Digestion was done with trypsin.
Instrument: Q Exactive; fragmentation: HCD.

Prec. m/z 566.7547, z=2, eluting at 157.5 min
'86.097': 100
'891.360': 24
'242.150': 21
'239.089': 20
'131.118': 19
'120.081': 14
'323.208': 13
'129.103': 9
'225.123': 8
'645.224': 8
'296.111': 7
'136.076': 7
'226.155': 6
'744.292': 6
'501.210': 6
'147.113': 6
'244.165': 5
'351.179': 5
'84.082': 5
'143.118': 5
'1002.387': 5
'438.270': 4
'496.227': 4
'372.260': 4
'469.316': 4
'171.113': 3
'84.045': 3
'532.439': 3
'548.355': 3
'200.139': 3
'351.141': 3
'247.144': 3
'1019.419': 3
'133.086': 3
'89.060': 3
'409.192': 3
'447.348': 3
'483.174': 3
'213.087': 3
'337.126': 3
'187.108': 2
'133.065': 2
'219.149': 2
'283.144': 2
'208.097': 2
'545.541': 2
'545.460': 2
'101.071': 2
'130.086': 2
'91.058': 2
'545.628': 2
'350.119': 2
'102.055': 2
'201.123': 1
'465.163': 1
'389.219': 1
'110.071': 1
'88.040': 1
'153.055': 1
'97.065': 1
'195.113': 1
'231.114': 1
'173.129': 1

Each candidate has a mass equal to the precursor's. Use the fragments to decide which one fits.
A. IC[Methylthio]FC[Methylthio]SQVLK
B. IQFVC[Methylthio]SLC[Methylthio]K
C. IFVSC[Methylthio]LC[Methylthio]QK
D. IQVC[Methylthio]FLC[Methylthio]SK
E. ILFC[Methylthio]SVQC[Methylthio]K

B, sequence IQFVC[Methylthio]SLC[Methylthio]K. b and y ions with a match: 3 for A, 10 for B, 2 for C, 5 for D and 3 for E.

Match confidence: 0.99
Labelled peaks:
immonium L/I 86.097
y7 891.360
b2 242.150
immonium F 120.081
y1-H2O 129.103
b2-NH3 225.123
y5 645.224
y2 296.111
y6 744.292
y8-H2O^2 501.210
y1 147.113
immonium K-NH3 84.082
y8-NH3 1002.387
y4 496.227
immonium Q-NH3 84.045
int(FV) 247.144
y8 1019.419
y3 409.192
int(FVC[Methylthio]S) 483.174
int(FV-CO) 219.149
immonium Q 101.071
y1-NH3 130.086
int(C[Methylthio]SL) 350.119
int(SL) 201.123
b3 389.219
int(SL-CO) 173.129